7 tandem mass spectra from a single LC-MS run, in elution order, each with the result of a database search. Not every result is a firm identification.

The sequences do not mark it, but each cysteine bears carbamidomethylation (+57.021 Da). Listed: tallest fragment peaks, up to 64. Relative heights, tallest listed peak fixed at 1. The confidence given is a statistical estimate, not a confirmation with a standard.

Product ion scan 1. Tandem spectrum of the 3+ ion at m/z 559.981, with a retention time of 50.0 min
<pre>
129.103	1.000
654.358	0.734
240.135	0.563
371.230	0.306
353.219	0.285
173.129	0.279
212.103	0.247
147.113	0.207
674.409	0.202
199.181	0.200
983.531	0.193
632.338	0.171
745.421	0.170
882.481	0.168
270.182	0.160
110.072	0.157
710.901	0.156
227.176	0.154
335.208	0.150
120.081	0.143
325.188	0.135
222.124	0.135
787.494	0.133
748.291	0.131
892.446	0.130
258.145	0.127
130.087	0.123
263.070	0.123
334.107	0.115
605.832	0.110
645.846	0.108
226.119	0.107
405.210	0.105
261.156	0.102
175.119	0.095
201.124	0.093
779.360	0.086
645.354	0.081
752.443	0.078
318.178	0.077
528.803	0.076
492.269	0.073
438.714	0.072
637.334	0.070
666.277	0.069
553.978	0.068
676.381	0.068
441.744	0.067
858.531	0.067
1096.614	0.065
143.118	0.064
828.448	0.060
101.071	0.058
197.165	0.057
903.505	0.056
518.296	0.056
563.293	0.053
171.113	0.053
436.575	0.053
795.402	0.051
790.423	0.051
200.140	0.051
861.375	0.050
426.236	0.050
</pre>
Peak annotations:
129.103,y1-H2O
654.358,y12^2
240.135,b2-H2O
371.230,b3
353.219,b3-H2O
173.129,int LS-CO
212.103,int PN
147.113,y1
983.531,y9
632.338,y6
745.421,y7
882.481,y8
110.072,Imm-H
710.901,y13^2
325.188,int LPN
258.145,b2
130.087,y1-NH3
605.832,y11^2
645.846,y12-NH3^2
405.210,y4
261.156,y2
201.124,int LS
645.354,y12-H2O^2
318.178,y3
492.269,y9^2
553.978,prec-H2O^3
676.381,int PNLTHL
441.744,y8^2
1096.614,y10
518.296,y5
563.293,int PNLTH
436.575,y12^3
426.236,int PNLT
Peptide matches:
1. EKLPNLTHLNLSGNK | 99%
Share of listed intensity explained: 67%
Protein match: Acidic leucine-rich nuclear phosphoprotein 32 family member B (ANP32B, Q92688)

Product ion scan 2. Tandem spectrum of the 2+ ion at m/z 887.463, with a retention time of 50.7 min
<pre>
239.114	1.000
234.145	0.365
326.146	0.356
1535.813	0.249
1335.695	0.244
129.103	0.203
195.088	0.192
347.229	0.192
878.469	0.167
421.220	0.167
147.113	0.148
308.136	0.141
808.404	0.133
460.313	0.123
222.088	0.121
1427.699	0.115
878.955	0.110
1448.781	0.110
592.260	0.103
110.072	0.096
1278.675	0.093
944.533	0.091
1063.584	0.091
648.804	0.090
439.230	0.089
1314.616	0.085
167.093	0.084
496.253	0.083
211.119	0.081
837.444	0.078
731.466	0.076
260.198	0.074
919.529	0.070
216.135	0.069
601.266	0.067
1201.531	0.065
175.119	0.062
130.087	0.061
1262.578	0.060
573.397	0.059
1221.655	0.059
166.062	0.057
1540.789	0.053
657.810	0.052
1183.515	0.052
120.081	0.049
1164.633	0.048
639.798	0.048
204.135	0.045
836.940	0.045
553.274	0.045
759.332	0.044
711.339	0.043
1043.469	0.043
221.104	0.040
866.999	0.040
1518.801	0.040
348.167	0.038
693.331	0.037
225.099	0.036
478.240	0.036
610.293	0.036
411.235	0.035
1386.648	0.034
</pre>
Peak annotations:
239.114,b2
234.145,y2
326.146,b3
1535.813,y17
1335.695,y15
129.103,y1-H2O
347.229,y3
421.220,b4-H2O
147.113,y1
308.136,b3-H2O
460.313,y4
1427.699,b16
878.955,prec-NH3^2
1448.781,y16
592.260,b14-H2O^2
110.072,Imm-H
1278.675,y14
1063.584,y11
648.804,b15-H2O^2
439.230,b4
1314.616,b15
496.253,b5
211.119,a2
837.444,y18^2 13C
731.466,y7
919.529,y9
216.135,y2-H2O
601.266,b14^2
1201.531,b14
130.087,y1-NH3
573.397,y5
1221.655,y13
1540.789,b17
657.810,b15^2
1183.515,b14-H2O
1164.633,y12
836.940,y18^2
553.274,b6
711.339,b8
221.104,b2-H2O
693.331,b8-H2O
225.099,int HS
478.240,b5-H2O
610.293,b7
411.235,a4
Peptide matches:
1. THSLGGGTGSGMGTLLLSK | 50%
2. THSLGGGTGSGMGTLLISK | 50%
These differ only by I and L, which have the same mass.

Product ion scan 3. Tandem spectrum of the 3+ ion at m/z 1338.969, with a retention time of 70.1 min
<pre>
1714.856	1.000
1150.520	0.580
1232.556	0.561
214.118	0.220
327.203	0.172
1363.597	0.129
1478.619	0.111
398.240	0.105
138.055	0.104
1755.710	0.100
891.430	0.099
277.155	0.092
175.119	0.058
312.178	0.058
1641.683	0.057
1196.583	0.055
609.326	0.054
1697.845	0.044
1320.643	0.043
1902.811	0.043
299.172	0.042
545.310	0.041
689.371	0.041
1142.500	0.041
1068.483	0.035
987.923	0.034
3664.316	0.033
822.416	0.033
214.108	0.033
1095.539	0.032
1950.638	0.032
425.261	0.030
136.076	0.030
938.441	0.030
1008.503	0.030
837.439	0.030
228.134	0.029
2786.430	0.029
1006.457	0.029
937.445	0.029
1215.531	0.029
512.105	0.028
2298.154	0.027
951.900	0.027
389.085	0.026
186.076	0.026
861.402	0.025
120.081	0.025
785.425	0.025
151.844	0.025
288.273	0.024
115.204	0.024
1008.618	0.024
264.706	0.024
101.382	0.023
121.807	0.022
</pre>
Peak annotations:
1150.520,y19^2
1232.556,y10
214.118,int VN
327.203,int VNI
1363.597,y11
1478.619,y12
398.240,int VNIA
1755.710,y14
891.430,y7
277.155,int YL
175.119,y1
312.178,y2
1641.683,y13
299.172,int NIA
689.371,y5
425.261,y3
136.076,Imm-Y
228.134,int NL
1006.457,y8
1215.531,y10-NH3
951.900,y15^2
120.081,Imm-F
Peptide matches:
1. [+42.0106]-LVATNLFGRGMDIERVNIAFNYDMPEDSDTYLHR | 90%
Share of listed intensity explained: 55%
Protein match: Spliceosome RNA helicase DDX39B (DDX39B, Q13838)

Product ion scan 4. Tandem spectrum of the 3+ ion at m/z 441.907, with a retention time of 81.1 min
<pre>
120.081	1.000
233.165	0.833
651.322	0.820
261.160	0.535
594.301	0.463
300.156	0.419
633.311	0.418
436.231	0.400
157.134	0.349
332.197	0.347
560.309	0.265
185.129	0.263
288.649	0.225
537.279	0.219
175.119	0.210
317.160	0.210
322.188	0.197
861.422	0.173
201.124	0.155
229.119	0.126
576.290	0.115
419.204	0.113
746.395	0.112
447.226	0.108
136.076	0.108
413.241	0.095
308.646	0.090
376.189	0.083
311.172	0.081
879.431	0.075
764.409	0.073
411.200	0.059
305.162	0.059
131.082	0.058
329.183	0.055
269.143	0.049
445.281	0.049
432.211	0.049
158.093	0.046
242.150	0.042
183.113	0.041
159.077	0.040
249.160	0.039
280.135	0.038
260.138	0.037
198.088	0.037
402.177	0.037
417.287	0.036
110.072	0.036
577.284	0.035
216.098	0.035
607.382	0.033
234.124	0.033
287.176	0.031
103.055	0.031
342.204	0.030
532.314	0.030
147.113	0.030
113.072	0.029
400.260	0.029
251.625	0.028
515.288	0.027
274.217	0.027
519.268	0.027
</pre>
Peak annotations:
120.081,Imm-F
233.165,a2
651.322,y6
261.160,b2
594.301,y5
300.156,int ALD
633.311,y6-H2O
436.231,y3
157.134,int LA-CO
332.197,b3
560.309,b5
185.129,int LA
288.649,y5-H2O^2
537.279,y4
175.119,y1
317.160,y6-H2O^2
322.188,y2
861.422,y8-H2O
201.124,int LD-CO
229.119,int LD
576.290,y5-H2O
419.204,y3-NH3
746.395,y7-H2O
413.241,int LALD
879.431,y8
764.409,y7
305.162,y2-NH3
131.082,int GT-CO
329.183,int LGGT
269.143,y4^2
445.281,b4
158.093,y1-NH3
159.077,int GT
260.138,y4-H2O^2
198.088,int TN-H2O
417.287,a4
216.098,int TN
342.204,int LDL
532.314,a5
519.268,y4-H2O
Peptide matches:
1. FLALDLGGTNFR | 99%
Share of listed intensity explained: 88%

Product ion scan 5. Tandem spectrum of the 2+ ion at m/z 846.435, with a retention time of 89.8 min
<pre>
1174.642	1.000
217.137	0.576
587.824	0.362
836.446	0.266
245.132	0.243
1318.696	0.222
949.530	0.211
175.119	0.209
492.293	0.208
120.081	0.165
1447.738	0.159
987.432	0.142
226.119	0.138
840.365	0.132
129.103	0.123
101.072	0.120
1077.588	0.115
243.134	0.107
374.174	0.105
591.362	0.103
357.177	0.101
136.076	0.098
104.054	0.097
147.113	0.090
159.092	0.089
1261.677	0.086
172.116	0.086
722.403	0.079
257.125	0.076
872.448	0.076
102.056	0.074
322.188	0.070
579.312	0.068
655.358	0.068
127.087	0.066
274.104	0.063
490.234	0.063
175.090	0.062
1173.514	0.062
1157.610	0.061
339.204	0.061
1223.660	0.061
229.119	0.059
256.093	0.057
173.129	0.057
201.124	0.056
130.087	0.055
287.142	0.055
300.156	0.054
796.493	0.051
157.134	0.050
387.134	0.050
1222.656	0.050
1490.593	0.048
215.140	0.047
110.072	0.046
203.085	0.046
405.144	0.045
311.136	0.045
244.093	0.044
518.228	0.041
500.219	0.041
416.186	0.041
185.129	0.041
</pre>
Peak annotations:
1174.642,y10
217.137,a2
587.824,y10^2
836.446,y7
245.132,b2
1318.696,y12
949.530,y8
175.119,y1
492.293,y4
120.081,Imm-F
1447.738,y13
226.119,int PQ
101.072,Imm-Q
1077.588,y9
243.134,int LE
374.174,b3
591.362,y5
104.054,Imm-M
1261.677,y11
722.403,y6
102.056,Imm-E
322.188,y2
579.312,y10-NH3^2
274.104,int EGS
490.234,a5
1157.610,y10-NH3
339.204,int PQL
256.093,int EGS-H2O
300.156,int LEG
215.140,int LE-CO
518.228,b5
500.219,b5-H2O
Peptide matches:
1. MLEGSPQLNMVGLFR | 99%
Share of listed intensity explained: 71%
Protein match: Mitochondrial adenyl nucleotide antiporter SLC25A24 (SLC25A24, Q6NUK1)

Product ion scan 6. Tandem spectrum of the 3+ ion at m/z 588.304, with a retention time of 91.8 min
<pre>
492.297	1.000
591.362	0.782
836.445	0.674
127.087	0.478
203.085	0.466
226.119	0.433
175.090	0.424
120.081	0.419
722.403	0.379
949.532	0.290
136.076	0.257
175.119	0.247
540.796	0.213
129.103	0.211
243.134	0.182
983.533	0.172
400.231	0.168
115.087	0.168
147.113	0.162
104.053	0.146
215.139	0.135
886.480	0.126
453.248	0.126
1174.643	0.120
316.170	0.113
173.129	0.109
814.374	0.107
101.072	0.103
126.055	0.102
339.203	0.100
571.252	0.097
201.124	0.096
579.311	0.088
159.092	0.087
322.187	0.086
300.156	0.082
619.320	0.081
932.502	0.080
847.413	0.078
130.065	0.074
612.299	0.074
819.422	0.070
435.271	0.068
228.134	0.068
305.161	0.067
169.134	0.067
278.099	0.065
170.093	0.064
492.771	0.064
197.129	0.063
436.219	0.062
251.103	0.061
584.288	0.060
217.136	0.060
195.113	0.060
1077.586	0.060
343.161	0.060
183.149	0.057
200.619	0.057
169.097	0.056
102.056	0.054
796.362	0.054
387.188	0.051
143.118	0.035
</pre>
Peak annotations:
492.297,y4
591.362,y5
836.445,y7
203.085,b2
226.119,int PQ
175.090,a2
120.081,Imm-F
722.403,y6
949.532,y8
175.119,y1
243.134,int LE
104.053,Imm-M
215.139,int LE-CO
453.248,int PQLN
1174.643,y10
316.170,b3
814.374,b8
101.072,Imm-Q
339.203,int PQL
571.252,b6-H2O
579.311,y10-NH3^2
322.187,y2
300.156,int LEG
932.502,y8-NH3
819.422,y7-NH3
435.271,y3
228.134,int LN
305.161,y2-NH3
584.288,int PQLNM
1077.586,y9
102.056,Imm-E
796.362,b8-H2O
387.188,int LEGS
Peptide matches:
1. AMLEGSPQLNMVGLFR | 99%
Share of listed intensity explained: 67%
Protein match: Mitochondrial adenyl nucleotide antiporter SLC25A24 (SLC25A24, Q6NUK1)

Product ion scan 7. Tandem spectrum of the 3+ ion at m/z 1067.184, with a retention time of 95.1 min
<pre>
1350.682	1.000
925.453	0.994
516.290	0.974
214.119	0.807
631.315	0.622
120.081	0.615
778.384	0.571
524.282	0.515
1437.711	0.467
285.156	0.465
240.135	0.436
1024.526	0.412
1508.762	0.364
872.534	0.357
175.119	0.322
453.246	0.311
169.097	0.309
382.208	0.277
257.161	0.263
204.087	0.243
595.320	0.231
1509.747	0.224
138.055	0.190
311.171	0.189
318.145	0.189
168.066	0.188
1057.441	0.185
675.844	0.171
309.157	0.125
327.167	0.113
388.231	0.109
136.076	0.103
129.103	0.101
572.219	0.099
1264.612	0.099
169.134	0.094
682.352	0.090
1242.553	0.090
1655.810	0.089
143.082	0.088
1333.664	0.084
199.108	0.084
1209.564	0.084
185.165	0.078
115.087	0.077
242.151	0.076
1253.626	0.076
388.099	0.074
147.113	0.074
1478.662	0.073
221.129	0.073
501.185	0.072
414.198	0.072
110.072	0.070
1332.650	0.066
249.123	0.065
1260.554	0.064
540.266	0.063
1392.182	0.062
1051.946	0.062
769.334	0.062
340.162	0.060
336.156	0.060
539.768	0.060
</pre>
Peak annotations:
1350.682,y12
925.453,y8
516.290,y5
214.119,b3
631.315,y6
120.081,Imm-F
778.384,y7
524.282,b7
1437.711,y13
285.156,b4
240.135,int AAP
1024.526,y9
1508.762,y14
175.119,y1
453.246,b6
169.097,int AP
382.208,b5
257.161,y2-NH3
595.320,b8
311.171,int AAAP
318.145,int SFT-H2O
675.844,y12^2
309.157,int PTQ-H2O
327.167,int PTQ
388.231,y3
682.352,b9
1655.810,y15
143.082,b2
1333.664,y12-NH3
199.108,int PT
1209.564,b14
115.087,a2
1253.626,y11
221.129,int FT-CO
414.198,int SPTQ
249.123,int FT
340.162,int PNQ
336.156,int SFT
Peptide matches:
1. AAAAPAAASGPNQMSFTFASPTQVFFN[+0.9840]GANVR | 99%
Share of listed intensity explained: 80%
Protein match: ATP synthase F(1) complex subunit delta, mitochondrial (ATP5F1D, P30049)

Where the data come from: The sample analysed here came from Homo sapiens. The sample: material: kidney tissue; method: LC-MS/MS, Q Exactive HF. Fragmented by HCD.